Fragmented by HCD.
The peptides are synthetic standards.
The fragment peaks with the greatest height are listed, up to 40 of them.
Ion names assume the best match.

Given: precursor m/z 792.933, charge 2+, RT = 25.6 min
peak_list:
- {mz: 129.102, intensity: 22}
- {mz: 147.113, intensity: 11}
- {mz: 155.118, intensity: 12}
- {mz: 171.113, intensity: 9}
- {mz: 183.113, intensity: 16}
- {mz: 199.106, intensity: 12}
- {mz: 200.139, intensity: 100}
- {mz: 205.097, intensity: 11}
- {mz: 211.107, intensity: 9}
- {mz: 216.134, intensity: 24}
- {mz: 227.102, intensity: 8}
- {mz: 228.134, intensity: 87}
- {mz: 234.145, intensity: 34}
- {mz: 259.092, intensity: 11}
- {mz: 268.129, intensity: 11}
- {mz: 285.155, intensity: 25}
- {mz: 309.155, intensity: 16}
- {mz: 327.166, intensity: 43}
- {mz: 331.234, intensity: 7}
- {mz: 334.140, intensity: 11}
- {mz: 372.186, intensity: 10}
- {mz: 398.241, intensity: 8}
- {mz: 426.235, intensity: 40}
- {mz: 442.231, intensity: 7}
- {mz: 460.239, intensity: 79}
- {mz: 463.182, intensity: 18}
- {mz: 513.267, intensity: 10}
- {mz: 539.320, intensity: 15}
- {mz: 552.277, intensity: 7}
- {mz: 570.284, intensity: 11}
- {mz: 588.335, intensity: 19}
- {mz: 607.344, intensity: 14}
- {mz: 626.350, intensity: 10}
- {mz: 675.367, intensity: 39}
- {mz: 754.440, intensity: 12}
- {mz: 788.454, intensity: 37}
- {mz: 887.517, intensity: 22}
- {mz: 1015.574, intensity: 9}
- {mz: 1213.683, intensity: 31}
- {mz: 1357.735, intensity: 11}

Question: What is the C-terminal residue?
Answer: That is lysine (K).

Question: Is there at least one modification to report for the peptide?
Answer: Modifications to report: none.

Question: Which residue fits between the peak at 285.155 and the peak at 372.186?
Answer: Gap of 87.031 observed, consistent with residue mass 87.032 for serine (S).

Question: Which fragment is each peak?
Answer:
200.139 a2
228.134 b2
460.239 y4
327.166 PTQ internal
426.235 PTQV internal
675.367 y6
788.454 y7
234.145 y2
1213.683 y11
285.155 b3
216.134 y2-H2O
887.517 y8
129.102 y1-H2O
588.335 y5
309.155 PTQ-H2O internal
539.320 PTQVI internal
607.344 y11²⁺
199.106 PT internal
268.129 b3-NH3
147.113 y1
570.284 b6
1357.735 y13
626.350 PTQVIS internal
372.186 b4
171.113 LG internal
1015.574 y9
211.107 b2-NH3
227.102 PE internal
552.277 b6-H2O
442.231 y4-H2O

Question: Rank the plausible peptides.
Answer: NLGSPTQVISKPESK
Certainty: 99%